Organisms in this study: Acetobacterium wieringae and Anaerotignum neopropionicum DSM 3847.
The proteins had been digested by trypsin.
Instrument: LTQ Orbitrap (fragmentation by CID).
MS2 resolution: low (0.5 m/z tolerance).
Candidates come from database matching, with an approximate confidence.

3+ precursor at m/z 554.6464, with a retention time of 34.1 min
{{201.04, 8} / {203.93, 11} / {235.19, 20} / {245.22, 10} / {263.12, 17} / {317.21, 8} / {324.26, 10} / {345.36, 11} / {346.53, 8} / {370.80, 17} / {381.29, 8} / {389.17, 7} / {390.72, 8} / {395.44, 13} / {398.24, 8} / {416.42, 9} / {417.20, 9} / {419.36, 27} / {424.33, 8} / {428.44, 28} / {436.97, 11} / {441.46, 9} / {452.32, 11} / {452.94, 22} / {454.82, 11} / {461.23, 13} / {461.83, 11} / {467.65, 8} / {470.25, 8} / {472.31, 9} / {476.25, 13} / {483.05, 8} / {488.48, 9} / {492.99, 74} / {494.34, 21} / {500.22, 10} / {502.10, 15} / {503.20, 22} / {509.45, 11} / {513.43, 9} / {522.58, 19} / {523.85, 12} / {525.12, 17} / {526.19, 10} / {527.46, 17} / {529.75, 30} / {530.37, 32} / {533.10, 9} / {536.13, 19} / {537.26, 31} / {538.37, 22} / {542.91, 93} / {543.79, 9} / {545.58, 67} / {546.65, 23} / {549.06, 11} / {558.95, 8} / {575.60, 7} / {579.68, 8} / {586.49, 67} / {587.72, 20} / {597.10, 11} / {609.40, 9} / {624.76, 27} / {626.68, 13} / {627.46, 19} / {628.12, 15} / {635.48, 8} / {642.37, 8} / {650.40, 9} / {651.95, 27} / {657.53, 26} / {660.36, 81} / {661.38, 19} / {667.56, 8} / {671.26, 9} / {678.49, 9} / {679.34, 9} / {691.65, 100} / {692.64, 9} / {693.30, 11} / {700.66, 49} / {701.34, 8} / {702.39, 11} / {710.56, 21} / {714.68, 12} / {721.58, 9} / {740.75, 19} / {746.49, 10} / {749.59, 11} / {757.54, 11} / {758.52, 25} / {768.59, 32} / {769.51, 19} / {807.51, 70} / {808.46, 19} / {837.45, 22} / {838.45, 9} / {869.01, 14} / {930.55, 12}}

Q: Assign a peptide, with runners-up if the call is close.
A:
1. YVKGPDFPTAGIVLGK | firm, 99%

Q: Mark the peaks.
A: 317.21 [y3], 416.42 [y4], 586.49 [y6], 657.53 [y7], 428.44 [y9^2], 502.10 [y10^2], 700.66 [y14^2], 660.36 [b6], 807.51 [b7], 452.94 [b8^2], 492.99 [y10-H2O^2], 691.65 [y14-H2O^2], 245.22 [b2-H2O], 642.37 [b6-H2O], 235.19 [a2], 758.52 [y8 or b15^2], 661.38 [b6 13C], 808.46 [b7 13C]